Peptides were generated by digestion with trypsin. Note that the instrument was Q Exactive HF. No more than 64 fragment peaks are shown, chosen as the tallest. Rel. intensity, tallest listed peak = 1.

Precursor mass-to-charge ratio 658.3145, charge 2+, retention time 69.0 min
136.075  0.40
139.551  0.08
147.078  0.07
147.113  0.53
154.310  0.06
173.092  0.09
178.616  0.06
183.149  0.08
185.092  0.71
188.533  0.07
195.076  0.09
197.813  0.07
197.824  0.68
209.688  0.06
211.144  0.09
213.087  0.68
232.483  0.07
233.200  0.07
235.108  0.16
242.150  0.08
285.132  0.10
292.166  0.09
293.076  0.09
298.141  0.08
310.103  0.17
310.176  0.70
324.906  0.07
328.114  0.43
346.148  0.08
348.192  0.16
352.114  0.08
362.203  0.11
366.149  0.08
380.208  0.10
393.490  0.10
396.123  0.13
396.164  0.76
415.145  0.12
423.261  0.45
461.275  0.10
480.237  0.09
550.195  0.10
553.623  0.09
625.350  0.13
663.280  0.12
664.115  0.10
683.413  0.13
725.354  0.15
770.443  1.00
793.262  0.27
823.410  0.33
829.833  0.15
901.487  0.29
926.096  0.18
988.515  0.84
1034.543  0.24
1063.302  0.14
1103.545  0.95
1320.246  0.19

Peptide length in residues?
11 residues long.

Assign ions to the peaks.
[(147.113, "y1"), (310.176, "y2"), (423.261, "y3"), (683.413, "y5"), (770.443, "y6"), (901.487, "y7"), (988.515, "y8"), (1103.545, "y9"), (213.087, "b2"), (328.114, "b3"), (415.145, "b4"), (292.166, "y2-H2O"), (195.076, "b2-H2O"), (310.103, "b3-H2O"), (185.092, "a2"), (235.108, "internal-SF"), (348.192, "internal-SFL"), (366.149, "internal-MSF"), (461.275, "internal-SFLL"), (136.075, "Imm-Y")]

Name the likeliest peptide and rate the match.
DPDSMSFLLYK (0.99)

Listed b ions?
b2, b3 and b4.